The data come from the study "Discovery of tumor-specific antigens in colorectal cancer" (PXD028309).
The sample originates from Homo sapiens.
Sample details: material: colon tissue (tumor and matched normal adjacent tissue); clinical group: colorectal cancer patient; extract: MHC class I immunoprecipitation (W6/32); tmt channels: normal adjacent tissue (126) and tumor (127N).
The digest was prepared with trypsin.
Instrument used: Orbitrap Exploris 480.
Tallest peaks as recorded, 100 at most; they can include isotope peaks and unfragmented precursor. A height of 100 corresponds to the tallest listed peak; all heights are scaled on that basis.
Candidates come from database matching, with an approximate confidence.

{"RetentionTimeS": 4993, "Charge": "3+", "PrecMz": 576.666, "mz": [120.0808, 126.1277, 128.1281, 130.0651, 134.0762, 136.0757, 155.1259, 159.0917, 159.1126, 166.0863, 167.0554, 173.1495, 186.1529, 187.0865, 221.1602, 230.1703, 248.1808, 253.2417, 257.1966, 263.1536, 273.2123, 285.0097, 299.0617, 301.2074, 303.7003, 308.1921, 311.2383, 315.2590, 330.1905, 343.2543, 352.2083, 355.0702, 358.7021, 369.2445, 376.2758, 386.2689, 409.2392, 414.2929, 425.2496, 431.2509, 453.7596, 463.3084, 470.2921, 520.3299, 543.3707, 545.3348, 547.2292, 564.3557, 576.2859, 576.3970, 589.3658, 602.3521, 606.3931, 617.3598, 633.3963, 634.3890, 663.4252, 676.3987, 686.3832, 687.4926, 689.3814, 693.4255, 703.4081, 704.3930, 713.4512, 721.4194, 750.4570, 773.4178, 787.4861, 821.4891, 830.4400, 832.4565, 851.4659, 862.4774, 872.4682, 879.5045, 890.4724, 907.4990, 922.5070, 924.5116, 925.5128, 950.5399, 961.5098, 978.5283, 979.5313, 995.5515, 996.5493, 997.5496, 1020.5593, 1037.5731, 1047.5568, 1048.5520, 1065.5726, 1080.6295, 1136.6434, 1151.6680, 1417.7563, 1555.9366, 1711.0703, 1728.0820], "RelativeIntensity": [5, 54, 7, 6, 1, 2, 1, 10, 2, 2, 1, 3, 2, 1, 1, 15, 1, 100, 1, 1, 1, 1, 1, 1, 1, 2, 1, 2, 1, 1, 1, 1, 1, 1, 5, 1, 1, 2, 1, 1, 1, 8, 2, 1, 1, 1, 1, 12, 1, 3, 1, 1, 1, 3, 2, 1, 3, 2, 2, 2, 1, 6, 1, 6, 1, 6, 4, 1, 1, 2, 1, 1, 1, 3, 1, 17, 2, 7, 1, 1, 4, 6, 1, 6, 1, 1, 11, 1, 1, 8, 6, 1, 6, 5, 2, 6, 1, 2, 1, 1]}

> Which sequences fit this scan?
[TMT6plex]-RTFSWASVTSK[TMT6plex]
Assignment confidence: high, 99%
Runners-up: n/a

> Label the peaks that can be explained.
imm. F 120.0808 | reporter ion 126.1277 | reporter ion 128.1281 | imm. W 159.0917 | tag ion 230.1703 | b4-H2O++ 352.2083 | y1 376.2758 | b1 386.2689 | y2 463.3084 | b2-NH3 470.2921 | y3 564.3557 | a3 606.3931 | b3-NH3 617.3598 | b3 634.3890 | y4 663.4252 | a4 693.4255 | b4-H2O 703.4081 | b4-NH3 704.3930 | b4 721.4194 | y5 750.4570 | y6 821.4891 | a5 879.5045 | b5-NH3 890.4724 | b5 907.4990 | a6 950.5399 | b6-NH3 961.5098 | b6 978.5283 | b6 isotope 979.5313 | a7 1037.5731 | b7-H2O 1047.5568 | b7-H2O isotope 1048.5520 | b7 1065.5726

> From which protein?
Ras GTPase-activating protein-binding protein 1 (G3BP1, Q13283), residues 247 to 257.

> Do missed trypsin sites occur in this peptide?
1; cleavage was missed after R1.

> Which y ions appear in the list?
y1, y2, y3, y4, y5 and y6.

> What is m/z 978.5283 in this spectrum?
Assignment for m/z 978.5283: b6, i.e. the first 6 residues (RTFSWA), charge 1+.